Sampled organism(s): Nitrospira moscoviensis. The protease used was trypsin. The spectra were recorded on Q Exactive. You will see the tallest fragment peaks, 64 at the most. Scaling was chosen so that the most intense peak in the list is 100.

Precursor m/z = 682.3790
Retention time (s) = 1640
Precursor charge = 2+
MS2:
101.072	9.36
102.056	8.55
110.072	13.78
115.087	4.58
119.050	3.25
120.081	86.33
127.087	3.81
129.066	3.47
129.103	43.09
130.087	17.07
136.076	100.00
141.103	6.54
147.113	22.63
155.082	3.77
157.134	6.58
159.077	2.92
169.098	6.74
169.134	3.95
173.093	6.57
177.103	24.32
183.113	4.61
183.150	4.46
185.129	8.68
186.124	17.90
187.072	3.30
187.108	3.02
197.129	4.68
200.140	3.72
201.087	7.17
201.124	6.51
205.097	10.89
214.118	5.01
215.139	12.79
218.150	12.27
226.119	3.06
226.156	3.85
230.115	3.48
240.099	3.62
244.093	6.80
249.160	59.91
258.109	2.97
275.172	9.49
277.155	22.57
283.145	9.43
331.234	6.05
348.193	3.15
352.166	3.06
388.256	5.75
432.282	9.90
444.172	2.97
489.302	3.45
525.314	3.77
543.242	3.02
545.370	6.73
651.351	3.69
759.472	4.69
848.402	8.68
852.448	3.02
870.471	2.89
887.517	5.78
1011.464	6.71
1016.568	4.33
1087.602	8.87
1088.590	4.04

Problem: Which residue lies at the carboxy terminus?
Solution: Lysine, written K.

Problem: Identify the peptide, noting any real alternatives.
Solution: YLAEQDVLTLAK
Certainty: 0.99

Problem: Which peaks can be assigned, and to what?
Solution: 147.113 [y(1)] | 218.150 [y(2)] | 331.234 [y(3)] | 432.282 [y(4)] | 545.370 [y(5)] | 887.517 [y(8)] | 1016.568 [y(9)] | 1087.602 [y(10)] | 277.155 [b(2)] | 348.193 [b(3)] | 129.103 [y(1)-H2O] | 130.087 [y(1)-NH3] | 200.140 [y(2)-H2O] | 201.124 [y(2)-NH3] | 249.160 [a(2)] | 157.134 [internal LA-CO] | 173.093 [internal AE-CO] | 185.129 [internal LA] | 197.129 [internal LT-H2O] | 201.087 [internal AE] | 215.139 [internal LT] | 230.115 [internal EQ-CO] | 240.099 [internal EQ-H2O] | 244.093 [internal QD] | 258.109 [internal EQ] | 444.172 [internal AEQD] | 101.072 [immonium Q] | 102.056 [immonium E] | 136.076 [immonium Y]
Looks chimeric with: GFFYDDETLGAK (2+, m/z 681.82): 205.097 [b(2)] | 275.172 [y(3)] | 352.166 [b(3)] | 388.256 [y(4)] | 489.302 [y(5)] | 848.402 [y(8)] | 1011.464 [y(9)]